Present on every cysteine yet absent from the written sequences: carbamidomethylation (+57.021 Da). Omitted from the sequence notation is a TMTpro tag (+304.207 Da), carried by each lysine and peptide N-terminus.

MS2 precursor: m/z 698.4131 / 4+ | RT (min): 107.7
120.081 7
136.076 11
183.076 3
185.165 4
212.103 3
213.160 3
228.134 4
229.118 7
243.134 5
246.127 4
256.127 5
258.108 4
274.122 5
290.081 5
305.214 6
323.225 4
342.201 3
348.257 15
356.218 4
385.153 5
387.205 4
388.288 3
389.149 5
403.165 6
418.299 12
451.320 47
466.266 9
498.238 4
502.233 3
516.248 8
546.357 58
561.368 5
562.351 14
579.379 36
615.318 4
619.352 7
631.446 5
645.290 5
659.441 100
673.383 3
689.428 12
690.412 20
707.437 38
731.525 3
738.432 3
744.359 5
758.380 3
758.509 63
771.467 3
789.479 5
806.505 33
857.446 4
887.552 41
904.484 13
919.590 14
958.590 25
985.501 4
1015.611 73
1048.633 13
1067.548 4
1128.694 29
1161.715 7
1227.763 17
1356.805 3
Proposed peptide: LQLVEAGLVECLLEIVQQK
How sure: confident, 99%
PTMs: only the fixed ones | Theoretical neutral mass: 2789.6222 Da | Share of listed intensity explained: 86% | Cleavages seen: 17 of 18 | Protein match: Rap1 GTPase-GDP dissociation stimulator 1 (Rap1gds1, A0A0G2K1D2) | Protein positions: 259-277 | Precursor neutral mass: 2789.623 Da | Order not fixed by the main ion series: C11-L12
Assigned peaks:
y1 451.320
y2 579.379
y3 707.437
y4 806.505
y5 919.590
y6 1048.633
y7 1161.715
b1 418.299
b2 546.357
b3 659.441
b4 758.509
b5 887.552
b6 958.590
b7 1015.611
b8 1128.694
b9 1227.763
b10 1356.805
y2-H2O 561.368
y2-NH3 562.351
y3-H2O 689.428
y3-NH3 690.412
y4-NH3 789.479
a3 631.446
internal LV-CO 185.165
internal LV 213.160
internal VQ 228.134
internal VE 229.118
internal LE 243.134
internal CL-CO 246.127
internal EAG 258.108
internal CL 274.122
internal EC 290.081
internal LVE 342.201
internal LLE 356.218
internal ECL-H2O 385.153
internal CLL 387.205
internal VEC 389.149
internal ECL 403.165
internal LVEC 502.233
internal ECLL 516.248
intact tag 305.214

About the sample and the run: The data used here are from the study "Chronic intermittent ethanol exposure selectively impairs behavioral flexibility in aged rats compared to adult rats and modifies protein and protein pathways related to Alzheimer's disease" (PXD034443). The sample was taken from Rattus norvegicus. Recorded for this sample: material: hippocampus; time: aged (70 weeks old at start); tmt mix: ethanol gavage and water gavage rats; fraction: 20. Digested with trypsin. These spectra were measured on Q Exactive HF.